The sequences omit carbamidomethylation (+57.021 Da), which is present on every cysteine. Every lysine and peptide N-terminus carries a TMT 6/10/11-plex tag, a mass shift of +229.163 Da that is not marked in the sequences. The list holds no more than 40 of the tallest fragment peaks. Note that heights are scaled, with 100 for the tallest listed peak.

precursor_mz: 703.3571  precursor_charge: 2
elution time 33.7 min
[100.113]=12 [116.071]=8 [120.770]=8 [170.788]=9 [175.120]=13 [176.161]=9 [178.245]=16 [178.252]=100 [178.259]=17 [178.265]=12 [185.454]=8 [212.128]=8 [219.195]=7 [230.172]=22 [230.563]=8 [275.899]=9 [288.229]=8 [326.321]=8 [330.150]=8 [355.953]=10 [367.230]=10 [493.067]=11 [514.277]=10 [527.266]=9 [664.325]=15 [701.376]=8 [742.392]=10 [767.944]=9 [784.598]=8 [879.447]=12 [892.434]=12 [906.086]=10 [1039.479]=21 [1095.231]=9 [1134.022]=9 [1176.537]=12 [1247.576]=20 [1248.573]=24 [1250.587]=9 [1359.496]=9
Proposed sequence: HCHVEAGPNR (confident)
Chemical formula: C55[13C]4H93N20[15N]O17S | Theoretical neutral mass: 1404.6884 Da | Mass error: +8.0 ppm | Explained intensity: 25% | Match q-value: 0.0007 | Taxon: Desulfitobacterium hafniense
Peak annotations: 230.172 = whole tag; 1039.479 = y9; 664.325 = b3; 175.120 = y1; 892.434 = b5; 879.447 = y8; 514.277 = y5; 367.230 = b1; 742.392 = y7; 527.266 = b2

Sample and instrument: The sample originates from Desulfitobacterium hafniense DCB-2. Experimental condition: strain: DCB-2; material: cells; extract: OFF-Gel peptide fraction; fraction: 10. Protein digestion was performed with trypsin. Acquired on Orbitrap Fusion Lumos with HCD.